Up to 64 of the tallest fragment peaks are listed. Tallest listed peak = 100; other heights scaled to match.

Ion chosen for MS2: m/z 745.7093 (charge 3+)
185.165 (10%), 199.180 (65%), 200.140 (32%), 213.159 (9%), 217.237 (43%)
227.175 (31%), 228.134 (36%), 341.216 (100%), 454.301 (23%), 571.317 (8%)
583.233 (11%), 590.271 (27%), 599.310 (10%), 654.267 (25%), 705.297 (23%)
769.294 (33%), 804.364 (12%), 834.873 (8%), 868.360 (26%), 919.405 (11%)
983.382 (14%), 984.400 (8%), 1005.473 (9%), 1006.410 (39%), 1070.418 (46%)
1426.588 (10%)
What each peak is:
mz,ion
199.180,a(2)
200.140,internal-IN-CO
227.175,b(2)
228.134,internal-IN
341.216,b(3)
454.301,b(4)
583.233,y(4)
590.271,y(5)-CH4SO
654.267,y(5)
705.297,y(6)-CH4SO
769.294,y(6)
804.364,y(7)-CH4SO
834.873,y(15) 2+
868.360,y(7)
983.382,y(8)
1070.418,y(9)
1426.588,y(12)
Possible sequences:
  IINLLGGKENISDVDAC[Carbamidomethyl]M[Oxidation]TR, probability 99%
Modifications: carbamidomethylation on C17 and oxidation on M18 | Chemical formula: C92H159N27O33S2 | Calculated monoisotopic mass: 2234.1035 Da | Precursor error: +1.1 ppm | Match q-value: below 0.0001 | Precursor neutral mass: 2234.106 Da | Residues whose order the peaks leave open: G6-K8, E9-I11, C17-R20

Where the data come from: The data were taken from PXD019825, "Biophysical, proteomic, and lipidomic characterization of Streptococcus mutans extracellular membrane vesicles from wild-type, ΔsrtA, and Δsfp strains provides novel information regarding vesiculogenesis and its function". The sample analysed here came from Streptococcus mutans serotype C. Conditions of this sample: material: cytoplasmic membrane; medium: Terleckyj defined medium; genotype: sfp deletion. Protein digestion was performed with trypsin. The instrument in this experiment was Q Exactive HF.